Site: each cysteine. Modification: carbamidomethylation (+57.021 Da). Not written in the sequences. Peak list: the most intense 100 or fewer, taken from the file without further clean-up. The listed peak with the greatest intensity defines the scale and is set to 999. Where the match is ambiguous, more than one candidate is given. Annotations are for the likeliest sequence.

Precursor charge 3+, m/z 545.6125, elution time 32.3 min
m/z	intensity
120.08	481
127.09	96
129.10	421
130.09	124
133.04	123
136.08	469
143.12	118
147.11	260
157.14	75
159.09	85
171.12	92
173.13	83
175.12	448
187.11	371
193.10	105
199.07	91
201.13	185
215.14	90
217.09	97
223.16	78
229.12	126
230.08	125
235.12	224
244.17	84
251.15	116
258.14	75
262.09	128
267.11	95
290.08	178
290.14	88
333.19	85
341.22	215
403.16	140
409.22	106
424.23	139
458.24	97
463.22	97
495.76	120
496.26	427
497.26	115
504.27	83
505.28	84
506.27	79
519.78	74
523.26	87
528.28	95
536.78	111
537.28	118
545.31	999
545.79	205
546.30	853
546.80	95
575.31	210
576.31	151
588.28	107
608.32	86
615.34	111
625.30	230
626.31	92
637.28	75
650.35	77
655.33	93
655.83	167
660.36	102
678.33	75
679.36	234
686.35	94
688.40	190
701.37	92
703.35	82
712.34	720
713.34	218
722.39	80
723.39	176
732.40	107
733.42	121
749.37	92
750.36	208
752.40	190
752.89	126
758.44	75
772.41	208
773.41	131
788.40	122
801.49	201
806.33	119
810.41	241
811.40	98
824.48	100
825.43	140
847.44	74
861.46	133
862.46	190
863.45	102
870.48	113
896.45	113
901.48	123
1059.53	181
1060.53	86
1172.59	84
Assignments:
175.12,y1 +R
409.22,y3 +AY
496.26,y4 +S
625.30,y5 +E
712.34,y6 +S
825.43,y7 +I
896.45,y8 +A
1059.53,y9 +Y
1172.59,y10 +I
655.33,y11++ +H
752.40,y13++ +PP
463.22,b4
576.31,b5 +I
810.41,b7 +YA
136.08,imm Y
497.26,y4 M+1
626.31,y5 M+1
1060.53,y9 M+1
Candidates, best first:
1) MPPHIYAISESAYR, 99%
Mods: none
Elemental formula: C74H111N19O21S
Calculated mass: 1633.7923 Da
Explained intensity: 24%
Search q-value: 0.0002
Protein match: Myosin-10 (MYH10, P35580)
Location: 150-163
Taxon: Homo sapiens
Specificity: one end was not made by the enzyme

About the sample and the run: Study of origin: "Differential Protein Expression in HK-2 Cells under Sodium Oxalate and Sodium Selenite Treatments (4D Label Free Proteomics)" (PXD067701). Taxon: Homo sapiens. Human proximal tubular HK-2 cells were exposed to sodium oxalate (with sodium selenite also studied) to investigate oxalate-induced injury and ferroptosis by label-free proteomics. These runs hold untreated HK-2 cells and sodium oxalate-treated cells, three replicates each. Conditions of this sample: strain: HK-2; material: cells. For digestion, trypsin was used. Instrument: Q Exactive, HCD.